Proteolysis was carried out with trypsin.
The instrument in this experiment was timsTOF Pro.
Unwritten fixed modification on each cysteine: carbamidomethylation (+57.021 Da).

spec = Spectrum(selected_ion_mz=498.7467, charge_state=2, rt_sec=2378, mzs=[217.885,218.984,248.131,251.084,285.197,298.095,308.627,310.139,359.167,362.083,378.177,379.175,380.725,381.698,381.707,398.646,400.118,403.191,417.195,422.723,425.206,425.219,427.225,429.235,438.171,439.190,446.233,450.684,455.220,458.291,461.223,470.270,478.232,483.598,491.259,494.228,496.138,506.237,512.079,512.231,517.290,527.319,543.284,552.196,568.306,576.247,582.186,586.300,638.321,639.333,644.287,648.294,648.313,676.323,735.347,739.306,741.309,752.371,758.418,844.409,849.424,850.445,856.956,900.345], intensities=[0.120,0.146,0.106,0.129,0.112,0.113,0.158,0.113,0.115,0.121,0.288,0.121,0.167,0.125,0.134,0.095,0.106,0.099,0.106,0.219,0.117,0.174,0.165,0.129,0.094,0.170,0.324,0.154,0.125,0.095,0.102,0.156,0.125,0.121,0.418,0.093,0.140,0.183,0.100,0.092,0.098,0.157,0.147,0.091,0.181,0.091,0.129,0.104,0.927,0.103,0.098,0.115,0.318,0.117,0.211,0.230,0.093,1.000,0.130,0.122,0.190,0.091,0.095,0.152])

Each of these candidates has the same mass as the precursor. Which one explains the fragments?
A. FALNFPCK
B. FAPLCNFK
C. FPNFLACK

Best fit: C
Matched b and y ions: 3 for A, 2 for B and 8 for C.

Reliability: 99%
Labelled peaks: {"378.177": "y3 +ACK", "491.259": "y4 +L", "638.321": "y5 +F", "752.371": "y6 +N", "849.424": "y7 +P", "425.219": "y7^2", "359.167": "b3 +FPN", "506.237": "b4 +F", "735.347": "y6-NH3", "446.233": "int. NFLA", "543.284": "int. PNFLA"}